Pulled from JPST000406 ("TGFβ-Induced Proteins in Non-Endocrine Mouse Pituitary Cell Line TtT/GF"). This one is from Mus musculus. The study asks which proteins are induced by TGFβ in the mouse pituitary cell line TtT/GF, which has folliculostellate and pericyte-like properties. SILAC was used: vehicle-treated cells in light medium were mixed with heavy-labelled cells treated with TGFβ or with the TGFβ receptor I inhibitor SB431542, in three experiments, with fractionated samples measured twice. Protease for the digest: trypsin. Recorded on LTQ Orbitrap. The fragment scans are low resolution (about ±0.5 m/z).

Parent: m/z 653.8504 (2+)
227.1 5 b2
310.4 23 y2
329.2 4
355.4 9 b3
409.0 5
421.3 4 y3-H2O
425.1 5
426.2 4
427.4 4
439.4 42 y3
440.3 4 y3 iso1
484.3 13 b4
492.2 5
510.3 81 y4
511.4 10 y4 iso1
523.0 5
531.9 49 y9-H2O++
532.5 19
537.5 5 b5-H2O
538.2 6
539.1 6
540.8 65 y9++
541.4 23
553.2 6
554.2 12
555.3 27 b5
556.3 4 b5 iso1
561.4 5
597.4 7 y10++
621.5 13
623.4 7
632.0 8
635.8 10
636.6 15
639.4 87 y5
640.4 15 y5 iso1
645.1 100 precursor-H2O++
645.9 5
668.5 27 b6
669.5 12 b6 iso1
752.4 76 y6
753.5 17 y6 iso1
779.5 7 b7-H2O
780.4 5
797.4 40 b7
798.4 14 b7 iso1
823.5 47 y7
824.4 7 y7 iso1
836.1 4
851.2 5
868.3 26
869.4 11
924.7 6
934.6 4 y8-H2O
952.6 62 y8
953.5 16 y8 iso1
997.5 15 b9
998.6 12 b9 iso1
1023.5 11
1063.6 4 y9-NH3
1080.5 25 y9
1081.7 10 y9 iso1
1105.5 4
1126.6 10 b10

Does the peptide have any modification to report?
Yes, list a heavy SILAC label on R11.

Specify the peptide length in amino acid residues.
It has 11 residues.

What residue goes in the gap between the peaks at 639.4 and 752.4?
Subtraction gives 113.0, which matches the residue mass of leucine or isoleucine (L/I) (113.1).

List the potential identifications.
LLQEALEAEER[+6.0201]
ID confidence: 0.99

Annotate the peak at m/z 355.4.
Assignment for m/z 355.4: b3, i.e. the first 3 residues (LLQ), charge 1+.